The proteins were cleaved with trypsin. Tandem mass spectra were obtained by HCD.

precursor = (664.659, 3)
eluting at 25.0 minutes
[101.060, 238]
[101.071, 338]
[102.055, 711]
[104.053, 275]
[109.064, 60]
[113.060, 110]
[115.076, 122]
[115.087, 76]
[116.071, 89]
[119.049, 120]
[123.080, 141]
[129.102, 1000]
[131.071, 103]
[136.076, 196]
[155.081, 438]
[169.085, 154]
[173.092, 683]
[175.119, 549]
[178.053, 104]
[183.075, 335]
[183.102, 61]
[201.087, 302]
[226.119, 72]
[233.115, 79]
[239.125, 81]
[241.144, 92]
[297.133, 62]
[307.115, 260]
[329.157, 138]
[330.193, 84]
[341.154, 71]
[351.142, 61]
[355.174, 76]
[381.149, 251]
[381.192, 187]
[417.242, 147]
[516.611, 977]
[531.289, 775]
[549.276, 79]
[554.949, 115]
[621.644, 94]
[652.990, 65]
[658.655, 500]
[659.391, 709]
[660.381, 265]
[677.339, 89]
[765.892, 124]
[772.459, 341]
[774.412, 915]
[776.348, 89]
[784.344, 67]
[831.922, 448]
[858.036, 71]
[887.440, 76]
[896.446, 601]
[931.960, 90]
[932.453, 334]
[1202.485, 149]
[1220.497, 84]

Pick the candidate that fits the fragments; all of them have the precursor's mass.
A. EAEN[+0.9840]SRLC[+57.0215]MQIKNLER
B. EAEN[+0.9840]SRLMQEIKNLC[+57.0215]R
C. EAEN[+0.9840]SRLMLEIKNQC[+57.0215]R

Result: A, EAEN[+0.9840]SRLC[+57.0215]MQIKNLER. For the b and y ions, the match counts are 12 for A, 6 for B and 6 for C.

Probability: 98%
Annotation:
- 175.119: y(1)
- 417.242: y(3)
- 531.289: y(4)
- 659.391: y(5)
- 330.193: y(5)^2
- 772.459: y(6)
- 774.412: y(12)^2
- 831.922: y(13)^2
- 554.949: y(13)^3
- 896.446: y(14)^2
- 931.960: y(15)^2
- 621.644: y(15)^3
- 201.087: b(2)
- 1220.497: b(10)
- 765.892: y(12)-NH3^2
- 887.440: y(14)-H2O^2
- 183.075: b(2)-H2O
- 784.344: b(7)-NH3
- 1202.485: b(10)-H2O
- 102.055: a(1)
- 173.092: a(2)
- 658.655: precursor-H2O^3
- 101.071: Q immonium
- 104.053: M immonium